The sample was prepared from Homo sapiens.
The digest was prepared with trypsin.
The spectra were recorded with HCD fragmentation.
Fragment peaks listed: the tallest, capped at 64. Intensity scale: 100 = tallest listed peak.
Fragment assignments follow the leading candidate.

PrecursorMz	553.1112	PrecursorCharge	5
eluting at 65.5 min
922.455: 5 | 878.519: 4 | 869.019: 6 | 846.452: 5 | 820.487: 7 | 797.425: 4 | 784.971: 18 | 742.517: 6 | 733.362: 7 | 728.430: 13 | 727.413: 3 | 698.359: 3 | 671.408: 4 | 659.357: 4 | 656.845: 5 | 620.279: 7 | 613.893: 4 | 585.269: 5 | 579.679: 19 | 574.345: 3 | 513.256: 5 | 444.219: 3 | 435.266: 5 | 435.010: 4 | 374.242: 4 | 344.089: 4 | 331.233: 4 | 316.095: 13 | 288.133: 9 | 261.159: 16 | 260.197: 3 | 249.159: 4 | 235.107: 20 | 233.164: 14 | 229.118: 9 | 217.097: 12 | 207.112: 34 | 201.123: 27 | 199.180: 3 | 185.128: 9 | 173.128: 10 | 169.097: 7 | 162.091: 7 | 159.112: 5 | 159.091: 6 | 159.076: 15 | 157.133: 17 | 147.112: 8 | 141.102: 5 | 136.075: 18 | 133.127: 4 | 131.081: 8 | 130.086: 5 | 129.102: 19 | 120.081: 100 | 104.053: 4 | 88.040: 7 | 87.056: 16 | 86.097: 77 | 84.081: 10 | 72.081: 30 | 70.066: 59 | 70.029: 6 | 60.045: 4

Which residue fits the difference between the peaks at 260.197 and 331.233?
The separation is 71.036, consistent with alanine (A) at residue mass 71.037.

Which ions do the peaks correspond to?
y1 +K: 147.112
y2 +L: 260.197
y3 +A: 331.233
y7: 742.517
y11^2: 613.893
y12^2 +D: 671.408
y13^2 +N: 728.430
y14^2 +L: 784.971
y15^2 +A: 820.487
y16^2 +P: 869.019
y16^3: 579.679
y20^3: 727.413
b2 +FS: 235.107
b9^2: 513.256
y1-H2O: 129.102
y1-NH3: 130.086
b2-H2O: 217.097
b3-H2O: 288.133
a2: 207.112
internal-SA-CO: 131.081
internal-PA-CO: 141.102
internal-AL-CO: 157.133
internal-SA: 159.076
internal-PA: 169.097
internal-AL: 185.128
internal-KNSN: 444.219
S immonium: 60.045
P immonium: 70.066
K-NH3 immonium: 84.081
L/I immonium: 86.097
N immonium: 87.056
D immonium: 88.040
F immonium: 120.081
Y immonium: 136.075

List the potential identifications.
FSAYIKNSNPALNDNLEKGLLKALK (secure)

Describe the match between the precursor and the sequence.
A theoretical m/z of 553.1108 puts the error at +0.8 ppm.

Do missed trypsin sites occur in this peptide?
3 found, after K6, K18 and K22.